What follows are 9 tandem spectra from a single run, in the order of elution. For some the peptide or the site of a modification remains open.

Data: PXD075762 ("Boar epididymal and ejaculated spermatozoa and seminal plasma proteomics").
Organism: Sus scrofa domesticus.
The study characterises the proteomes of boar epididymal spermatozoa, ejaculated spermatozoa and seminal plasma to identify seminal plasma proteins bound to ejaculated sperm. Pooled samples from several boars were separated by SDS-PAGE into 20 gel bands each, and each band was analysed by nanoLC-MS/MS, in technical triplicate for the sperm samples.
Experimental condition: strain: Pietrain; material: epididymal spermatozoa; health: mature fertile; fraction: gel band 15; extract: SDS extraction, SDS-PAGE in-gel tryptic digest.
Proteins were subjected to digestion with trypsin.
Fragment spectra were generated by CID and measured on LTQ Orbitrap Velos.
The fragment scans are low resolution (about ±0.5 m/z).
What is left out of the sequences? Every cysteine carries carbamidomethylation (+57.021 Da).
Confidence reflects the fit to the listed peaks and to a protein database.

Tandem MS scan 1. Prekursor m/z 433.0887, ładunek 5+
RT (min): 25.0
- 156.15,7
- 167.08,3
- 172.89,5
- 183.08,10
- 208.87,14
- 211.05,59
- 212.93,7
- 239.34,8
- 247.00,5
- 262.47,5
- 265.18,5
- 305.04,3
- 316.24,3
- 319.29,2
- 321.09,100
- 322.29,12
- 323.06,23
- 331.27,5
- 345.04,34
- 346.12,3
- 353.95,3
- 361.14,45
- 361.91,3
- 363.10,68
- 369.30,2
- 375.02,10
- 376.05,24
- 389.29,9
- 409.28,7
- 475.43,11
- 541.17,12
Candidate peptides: no confident match

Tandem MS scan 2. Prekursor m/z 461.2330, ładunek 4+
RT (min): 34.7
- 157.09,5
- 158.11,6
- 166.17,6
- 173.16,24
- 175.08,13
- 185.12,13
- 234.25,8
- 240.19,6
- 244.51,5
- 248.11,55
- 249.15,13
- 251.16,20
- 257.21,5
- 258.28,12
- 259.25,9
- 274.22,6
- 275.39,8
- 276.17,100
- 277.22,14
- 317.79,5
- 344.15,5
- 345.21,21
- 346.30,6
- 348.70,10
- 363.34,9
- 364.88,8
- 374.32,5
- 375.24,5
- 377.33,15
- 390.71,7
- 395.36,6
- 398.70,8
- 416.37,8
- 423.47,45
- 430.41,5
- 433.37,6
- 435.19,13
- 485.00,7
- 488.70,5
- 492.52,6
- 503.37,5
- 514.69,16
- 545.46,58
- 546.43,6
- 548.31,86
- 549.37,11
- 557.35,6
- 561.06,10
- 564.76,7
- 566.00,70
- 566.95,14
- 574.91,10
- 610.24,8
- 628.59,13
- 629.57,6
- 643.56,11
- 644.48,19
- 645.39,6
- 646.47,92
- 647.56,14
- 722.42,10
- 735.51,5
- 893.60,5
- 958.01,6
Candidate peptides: not identified

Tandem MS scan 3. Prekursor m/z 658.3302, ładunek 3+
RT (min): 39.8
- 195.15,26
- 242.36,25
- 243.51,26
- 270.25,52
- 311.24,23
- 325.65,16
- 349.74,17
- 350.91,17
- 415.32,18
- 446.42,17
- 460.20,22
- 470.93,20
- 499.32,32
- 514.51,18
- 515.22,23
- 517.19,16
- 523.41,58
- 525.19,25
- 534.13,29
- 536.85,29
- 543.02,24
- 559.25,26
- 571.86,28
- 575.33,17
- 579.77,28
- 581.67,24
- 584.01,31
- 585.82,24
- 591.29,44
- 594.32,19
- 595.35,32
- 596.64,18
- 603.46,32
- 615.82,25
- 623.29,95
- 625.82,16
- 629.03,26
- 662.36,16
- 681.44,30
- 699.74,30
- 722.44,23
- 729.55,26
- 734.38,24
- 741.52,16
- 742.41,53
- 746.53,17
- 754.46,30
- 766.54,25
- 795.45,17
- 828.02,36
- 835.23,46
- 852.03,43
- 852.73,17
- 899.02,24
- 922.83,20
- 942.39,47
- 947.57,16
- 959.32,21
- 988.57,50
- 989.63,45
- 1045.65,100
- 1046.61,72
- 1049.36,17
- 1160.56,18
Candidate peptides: no reliable match

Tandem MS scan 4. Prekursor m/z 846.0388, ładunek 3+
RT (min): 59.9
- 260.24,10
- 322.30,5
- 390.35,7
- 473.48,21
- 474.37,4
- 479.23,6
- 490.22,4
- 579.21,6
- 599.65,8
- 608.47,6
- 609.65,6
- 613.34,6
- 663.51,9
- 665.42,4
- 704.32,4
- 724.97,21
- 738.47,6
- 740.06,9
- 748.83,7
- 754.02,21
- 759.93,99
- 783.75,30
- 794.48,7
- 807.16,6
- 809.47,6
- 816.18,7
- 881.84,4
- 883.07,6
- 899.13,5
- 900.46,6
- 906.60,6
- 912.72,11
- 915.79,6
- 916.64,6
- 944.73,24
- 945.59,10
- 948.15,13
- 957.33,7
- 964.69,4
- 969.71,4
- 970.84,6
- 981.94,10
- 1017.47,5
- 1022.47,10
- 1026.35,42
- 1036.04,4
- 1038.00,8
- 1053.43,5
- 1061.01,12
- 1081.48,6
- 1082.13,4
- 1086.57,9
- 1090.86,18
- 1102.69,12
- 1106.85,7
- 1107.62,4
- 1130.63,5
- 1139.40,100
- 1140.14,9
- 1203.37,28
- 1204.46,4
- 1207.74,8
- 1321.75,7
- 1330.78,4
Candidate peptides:
- MGAPEYGM[+15.9949]AEYLFDKHTLGSSES	near certain
Fragment assignments:
260.24	b3
322.30	y3
473.48	y9++
665.42	b12++
759.93	y20+++
783.75	y21+++
807.16	y14++
944.73	y17++
1026.35	y18++
1036.04	b18++
1053.43	b10
1090.86	y19++
1139.40	y20++
1203.37	y22++
1207.74	y11

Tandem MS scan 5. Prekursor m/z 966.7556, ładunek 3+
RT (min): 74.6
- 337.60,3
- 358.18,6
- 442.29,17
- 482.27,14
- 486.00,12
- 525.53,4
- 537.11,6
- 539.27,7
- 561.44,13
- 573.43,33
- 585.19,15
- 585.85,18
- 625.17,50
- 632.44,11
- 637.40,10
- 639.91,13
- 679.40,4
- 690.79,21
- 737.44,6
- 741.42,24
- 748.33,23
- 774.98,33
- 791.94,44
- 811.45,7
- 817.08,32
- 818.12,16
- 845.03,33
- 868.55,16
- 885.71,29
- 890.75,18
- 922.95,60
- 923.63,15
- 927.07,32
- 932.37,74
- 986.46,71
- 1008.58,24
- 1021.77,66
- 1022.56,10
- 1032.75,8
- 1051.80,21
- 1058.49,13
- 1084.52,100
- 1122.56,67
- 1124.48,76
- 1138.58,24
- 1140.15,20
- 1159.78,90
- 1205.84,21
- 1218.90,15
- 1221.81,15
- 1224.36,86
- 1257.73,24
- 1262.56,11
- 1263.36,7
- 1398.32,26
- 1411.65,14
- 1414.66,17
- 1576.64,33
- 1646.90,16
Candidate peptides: no confident match

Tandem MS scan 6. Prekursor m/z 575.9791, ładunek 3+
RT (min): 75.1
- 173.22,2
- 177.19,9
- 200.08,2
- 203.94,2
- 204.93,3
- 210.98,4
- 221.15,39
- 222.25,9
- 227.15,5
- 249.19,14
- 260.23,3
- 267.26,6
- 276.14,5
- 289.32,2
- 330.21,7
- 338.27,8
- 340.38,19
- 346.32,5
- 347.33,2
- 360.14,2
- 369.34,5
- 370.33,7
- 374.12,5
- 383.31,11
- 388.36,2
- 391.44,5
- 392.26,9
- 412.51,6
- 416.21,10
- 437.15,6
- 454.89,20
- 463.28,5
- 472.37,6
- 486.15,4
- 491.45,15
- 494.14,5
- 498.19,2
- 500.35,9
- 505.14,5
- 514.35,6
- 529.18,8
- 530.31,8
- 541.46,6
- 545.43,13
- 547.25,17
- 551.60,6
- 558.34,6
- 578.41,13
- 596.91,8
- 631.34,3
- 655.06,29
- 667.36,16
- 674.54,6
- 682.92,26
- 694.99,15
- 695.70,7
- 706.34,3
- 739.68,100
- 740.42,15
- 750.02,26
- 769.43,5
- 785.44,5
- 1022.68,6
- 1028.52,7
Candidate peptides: unknown

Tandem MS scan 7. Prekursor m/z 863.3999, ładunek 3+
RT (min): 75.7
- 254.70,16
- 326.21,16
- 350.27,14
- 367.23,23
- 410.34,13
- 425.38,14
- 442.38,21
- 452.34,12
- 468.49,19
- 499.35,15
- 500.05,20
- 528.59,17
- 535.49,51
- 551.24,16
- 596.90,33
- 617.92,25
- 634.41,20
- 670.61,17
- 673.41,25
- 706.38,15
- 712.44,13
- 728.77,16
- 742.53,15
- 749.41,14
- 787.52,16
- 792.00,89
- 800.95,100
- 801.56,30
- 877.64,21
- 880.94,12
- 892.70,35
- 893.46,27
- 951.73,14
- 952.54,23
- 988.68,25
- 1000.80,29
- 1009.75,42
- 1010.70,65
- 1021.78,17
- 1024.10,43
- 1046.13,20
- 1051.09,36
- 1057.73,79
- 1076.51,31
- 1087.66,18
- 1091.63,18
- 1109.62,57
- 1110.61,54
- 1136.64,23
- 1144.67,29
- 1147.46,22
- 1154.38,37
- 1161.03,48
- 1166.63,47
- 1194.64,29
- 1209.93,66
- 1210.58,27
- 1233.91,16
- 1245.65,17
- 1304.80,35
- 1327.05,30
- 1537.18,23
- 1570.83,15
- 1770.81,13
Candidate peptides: no peptide assigned

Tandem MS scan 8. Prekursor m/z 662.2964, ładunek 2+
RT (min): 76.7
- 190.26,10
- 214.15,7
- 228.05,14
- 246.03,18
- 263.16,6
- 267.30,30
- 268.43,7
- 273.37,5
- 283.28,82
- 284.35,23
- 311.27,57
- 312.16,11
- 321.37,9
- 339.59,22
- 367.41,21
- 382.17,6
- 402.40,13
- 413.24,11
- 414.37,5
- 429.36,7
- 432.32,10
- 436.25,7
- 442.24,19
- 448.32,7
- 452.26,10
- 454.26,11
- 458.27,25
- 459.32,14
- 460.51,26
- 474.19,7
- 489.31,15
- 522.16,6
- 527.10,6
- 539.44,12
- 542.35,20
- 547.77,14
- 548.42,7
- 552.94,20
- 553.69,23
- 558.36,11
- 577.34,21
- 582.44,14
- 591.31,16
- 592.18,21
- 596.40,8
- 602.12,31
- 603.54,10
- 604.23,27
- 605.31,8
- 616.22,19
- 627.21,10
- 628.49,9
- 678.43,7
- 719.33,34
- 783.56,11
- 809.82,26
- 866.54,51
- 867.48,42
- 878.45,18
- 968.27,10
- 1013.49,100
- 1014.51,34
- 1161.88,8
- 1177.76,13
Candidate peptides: unassigned

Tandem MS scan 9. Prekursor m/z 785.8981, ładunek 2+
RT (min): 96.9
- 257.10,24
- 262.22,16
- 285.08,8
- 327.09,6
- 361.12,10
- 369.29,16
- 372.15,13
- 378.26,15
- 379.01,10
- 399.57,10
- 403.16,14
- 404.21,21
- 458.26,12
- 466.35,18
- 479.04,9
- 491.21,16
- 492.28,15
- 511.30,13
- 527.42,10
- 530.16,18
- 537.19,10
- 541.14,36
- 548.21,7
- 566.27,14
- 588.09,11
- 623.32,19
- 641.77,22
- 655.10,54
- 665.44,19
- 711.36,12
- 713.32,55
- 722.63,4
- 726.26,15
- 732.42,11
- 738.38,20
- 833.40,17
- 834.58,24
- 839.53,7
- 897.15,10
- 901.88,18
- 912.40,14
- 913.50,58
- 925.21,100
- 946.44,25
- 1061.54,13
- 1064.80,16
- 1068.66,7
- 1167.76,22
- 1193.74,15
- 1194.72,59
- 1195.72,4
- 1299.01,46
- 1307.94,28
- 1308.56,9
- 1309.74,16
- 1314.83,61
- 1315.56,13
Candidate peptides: none found